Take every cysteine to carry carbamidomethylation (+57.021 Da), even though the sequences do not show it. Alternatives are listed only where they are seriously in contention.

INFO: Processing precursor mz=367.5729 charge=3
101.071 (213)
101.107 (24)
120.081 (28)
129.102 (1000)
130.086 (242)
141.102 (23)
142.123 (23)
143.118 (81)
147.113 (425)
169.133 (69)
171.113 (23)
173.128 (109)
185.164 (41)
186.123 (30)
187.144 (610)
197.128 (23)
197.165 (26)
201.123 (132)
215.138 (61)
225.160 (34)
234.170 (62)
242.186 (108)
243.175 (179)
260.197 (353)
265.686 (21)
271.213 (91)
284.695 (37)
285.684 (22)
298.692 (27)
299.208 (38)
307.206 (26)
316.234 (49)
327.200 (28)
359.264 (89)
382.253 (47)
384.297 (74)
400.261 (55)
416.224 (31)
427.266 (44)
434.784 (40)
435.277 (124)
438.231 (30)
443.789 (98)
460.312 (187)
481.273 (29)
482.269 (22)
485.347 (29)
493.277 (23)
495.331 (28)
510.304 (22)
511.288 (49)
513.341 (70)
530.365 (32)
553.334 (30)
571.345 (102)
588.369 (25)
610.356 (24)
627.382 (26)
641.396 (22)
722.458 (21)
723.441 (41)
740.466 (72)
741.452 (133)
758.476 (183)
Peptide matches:
  TLKGLQTVLK, confident
Mods: none | Molecular formula: C50H93N13O14 | Calculated monoisotopic mass: 1099.6965 Da | Mass error: +0.3 ppm | Share of listed intensity explained: 78% | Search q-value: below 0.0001
Fragment matches:
* 129.10 = y1-H2O
* 187.14 = a2
* 147.11 = y1
* 260.20 = y2
* 130.09 = y1-NH3
* 101.07 = imm Q
* 460.31 = y4
* 758.48 = y7
* 741.45 = y7-NH3
* 201.12 = internal TV
* 435.28 = y8-NH3²⁺
* 173.13 = internal TV-CO
* 242.19 = y2-H2O
* 571.35 = y5-NH3
* 443.79 = y8²⁺
* 359.26 = y3
* 143.12 = internal GL-CO
* 740.47 = y7-H2O
* 513.34 = b5
* 215.14 = b2
* 427.27 = internal KGLQ
* 434.78 = y8-H2O²⁺
* 299.21 = internal LKG
* 186.12 = internal KG
* 485.35 = a5
* 495.33 = b5-H2O
* 588.37 = y5
* 101.11 = imm K
* 171.11 = internal GL
* 197.13 = b2-H2O
* 285.68 = y5-H2O²⁺
* 641.40 = b6

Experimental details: The protein sample was treated with trypsin for digestion. Data were collected on Orbitrap Exploris 480.